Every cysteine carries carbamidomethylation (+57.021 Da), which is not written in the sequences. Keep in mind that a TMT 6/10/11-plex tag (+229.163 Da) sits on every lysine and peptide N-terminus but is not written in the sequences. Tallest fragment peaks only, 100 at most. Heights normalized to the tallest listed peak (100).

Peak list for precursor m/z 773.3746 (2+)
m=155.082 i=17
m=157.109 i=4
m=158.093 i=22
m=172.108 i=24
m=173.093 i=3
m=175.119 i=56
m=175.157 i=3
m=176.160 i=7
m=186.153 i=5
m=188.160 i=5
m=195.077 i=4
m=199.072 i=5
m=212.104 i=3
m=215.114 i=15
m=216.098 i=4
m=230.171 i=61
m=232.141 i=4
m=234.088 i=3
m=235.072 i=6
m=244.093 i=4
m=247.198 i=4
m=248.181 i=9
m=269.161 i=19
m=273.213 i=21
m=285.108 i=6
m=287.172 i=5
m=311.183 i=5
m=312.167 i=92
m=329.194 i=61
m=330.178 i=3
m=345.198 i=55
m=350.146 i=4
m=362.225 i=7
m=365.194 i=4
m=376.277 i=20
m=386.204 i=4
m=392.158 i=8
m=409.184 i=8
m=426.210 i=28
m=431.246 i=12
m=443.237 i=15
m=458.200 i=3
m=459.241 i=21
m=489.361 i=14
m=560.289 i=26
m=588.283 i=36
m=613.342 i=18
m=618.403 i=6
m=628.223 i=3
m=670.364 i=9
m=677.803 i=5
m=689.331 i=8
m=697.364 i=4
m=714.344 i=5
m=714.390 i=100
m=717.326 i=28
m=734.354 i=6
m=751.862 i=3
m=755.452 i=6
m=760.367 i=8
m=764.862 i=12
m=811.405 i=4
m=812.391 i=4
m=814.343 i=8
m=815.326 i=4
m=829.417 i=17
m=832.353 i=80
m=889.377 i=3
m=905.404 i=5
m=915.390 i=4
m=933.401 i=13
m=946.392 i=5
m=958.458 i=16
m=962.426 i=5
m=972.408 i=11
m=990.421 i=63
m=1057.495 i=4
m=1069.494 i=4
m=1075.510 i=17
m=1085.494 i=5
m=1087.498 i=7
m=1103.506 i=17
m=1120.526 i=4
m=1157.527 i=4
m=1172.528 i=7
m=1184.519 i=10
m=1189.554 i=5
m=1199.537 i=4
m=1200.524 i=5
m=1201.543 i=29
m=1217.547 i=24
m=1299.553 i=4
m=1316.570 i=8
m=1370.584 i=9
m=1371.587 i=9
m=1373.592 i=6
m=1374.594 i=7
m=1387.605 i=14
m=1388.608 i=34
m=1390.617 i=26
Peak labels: 155.082: internal PG; 157.109: y1-H2O+; 158.093: y1-NH3+; 175.119: y1+; 212.104: internal NP; 215.114: y2-NH3+; 216.098: internal NE-CO; 230.171: whole tag; 232.141: y2+; 244.093: internal NE; 311.183: y3-H2O+; 312.167: y3-NH3+; 329.194: y3+; 345.198: b1+; 386.204: internal TGLN; 426.210: y4-NH3+; 431.246: a2+; 443.237: y4+; 459.241: b2+; 560.289: a3+; 588.283: b3+; 613.342: y6+; 689.331: a4+; 697.364: y7-NH3+; 714.390: y7+; 717.326: b4+; 764.862: parent-NH3++; 811.405: y8-H2O+; 812.391: y8-NH3+; 814.343: b5-H2O+; 815.326: b5-NH3+; 829.417: y8+; 832.353: b5+; 905.404: a6+; 915.390: b6-H2O+; 933.401: b6+; 958.458: y9+; 962.426: a7+; 972.408: b7-H2O+; 990.421: b7+; 1069.494: y10-H2O+; 1075.510: a8+; 1085.494: b8-H2O+; 1087.498: y10+; 1103.506: b8+; 1184.519: y11-NH3+; 1189.554: a9+; 1199.537: b9-H2O+; 1200.524: b9-NH3+; 1201.543: y11+; 1217.547: b9+
Interpretation: DNEEDTGLNPGR
Assignment confidence: 0.99
PTMs: only the fixed ones; Chemical formula: C59[13C]4H101N18[15N]O26; Calculated monoisotopic mass: 1544.7270 Da; Bonds covered: 11 of 11; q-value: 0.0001; Source protein: Receptor-type tyrosine-protein phosphatase zeta (Ptprz1, B9EKR1); Location: 436-447; Organism: Mus musculus; Order not shown by the fragments: none

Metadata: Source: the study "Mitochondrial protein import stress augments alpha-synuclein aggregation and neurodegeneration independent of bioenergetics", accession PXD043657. The sample is from Mus musculus. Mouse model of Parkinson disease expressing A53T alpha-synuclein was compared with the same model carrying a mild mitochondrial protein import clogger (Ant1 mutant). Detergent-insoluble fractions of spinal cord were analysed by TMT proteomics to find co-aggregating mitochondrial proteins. Experimental condition: material: spinal cord, Triton X-100 insoluble fraction; extract: 0.5% Triton X-100 insoluble fraction. The proteins were cleaved with trypsin. For these measurements the instrument was Orbitrap Fusion Lumos.